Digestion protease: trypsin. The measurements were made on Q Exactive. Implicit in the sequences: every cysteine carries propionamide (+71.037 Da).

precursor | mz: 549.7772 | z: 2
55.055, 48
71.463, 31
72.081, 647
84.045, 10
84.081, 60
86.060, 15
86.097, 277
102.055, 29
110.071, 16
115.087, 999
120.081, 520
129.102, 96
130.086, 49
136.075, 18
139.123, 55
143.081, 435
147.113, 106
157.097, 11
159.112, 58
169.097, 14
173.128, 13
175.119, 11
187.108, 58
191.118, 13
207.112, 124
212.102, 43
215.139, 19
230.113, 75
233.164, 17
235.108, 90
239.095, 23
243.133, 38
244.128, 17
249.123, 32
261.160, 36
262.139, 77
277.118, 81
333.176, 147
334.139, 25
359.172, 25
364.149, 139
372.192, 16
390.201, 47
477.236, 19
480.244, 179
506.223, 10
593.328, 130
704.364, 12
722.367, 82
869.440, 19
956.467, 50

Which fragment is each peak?
immonium V	72.081
immonium E-H2O	84.045
immonium K-NH3	84.081
immonium L/I	86.097
immonium E	102.055
a1	115.087
immonium F	120.081
y1-H2O	129.102
y1-NH3	130.086
b1	143.081
y1	147.113
internal SF-CO	207.112
b2-H2O	212.102
internal EL-CO	215.139
b2	230.113
internal LF-CO	233.164
internal SF	235.108
internal EL	243.133
y2-H2O	244.128
internal FE-CO	249.123
internal LF	261.160
y2	262.139
internal FE	277.118
y3	333.176
internal FAD	334.139
b3-H2O	359.172
internal SFE	364.149
internal FEL-H2O	372.192
internal FEL	390.201
internal SFEL	477.236
y4	480.244
b4	506.223
y5	593.328
y6-H2O	704.364
y6	722.367
y7	869.440
y8	956.467

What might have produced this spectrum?
(+43.01)-VSFELFADK
Assignment confidence: 0.90

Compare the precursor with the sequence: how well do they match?
We calculate m/z 549.7769, so the error is +0.5 ppm.